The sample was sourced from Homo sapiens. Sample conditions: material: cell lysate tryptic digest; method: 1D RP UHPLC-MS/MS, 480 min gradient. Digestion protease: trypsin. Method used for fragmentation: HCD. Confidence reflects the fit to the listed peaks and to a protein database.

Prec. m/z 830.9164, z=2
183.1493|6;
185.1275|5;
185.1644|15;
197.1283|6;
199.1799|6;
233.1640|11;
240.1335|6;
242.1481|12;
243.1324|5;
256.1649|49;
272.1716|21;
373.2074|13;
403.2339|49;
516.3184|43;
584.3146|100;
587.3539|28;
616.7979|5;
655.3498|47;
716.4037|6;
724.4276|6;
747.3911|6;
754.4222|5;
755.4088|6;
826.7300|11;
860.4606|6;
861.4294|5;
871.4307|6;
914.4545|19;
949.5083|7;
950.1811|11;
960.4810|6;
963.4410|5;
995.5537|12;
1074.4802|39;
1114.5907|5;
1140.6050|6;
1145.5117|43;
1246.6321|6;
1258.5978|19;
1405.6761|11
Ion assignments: 272.1716 y2 +PR, 584.3146 y5 +PTN, 655.3498 y6 +A, 754.4222 y7 +V, 914.4545 y8 +C[Carbamidomethyl], 1074.4802 y9 +C[Carbamidomethyl], 1145.5117 y10 +A, 1258.5978 y11 +L, 1405.6761 y12 +F, 256.1649 b2 +[Carbamyl]-LV, 403.2339 b3 +F, 516.3184 b4 +L, 587.3539 b5 +A, 747.3911 b6 +C[Carbamidomethyl], 185.1275 internal LA
Proposed peptide: [Carbamyl]-LVFLAC[Carbamidomethyl]C[Carbamidomethyl]VAPTNPR
Estimated probability: 99%
Molecular formula: C72H117N21O20S2; Theoretical neutral mass: 1659.8225 Da; Error: -2.6 ppm; Backbone bonds with an ion: 9 of 13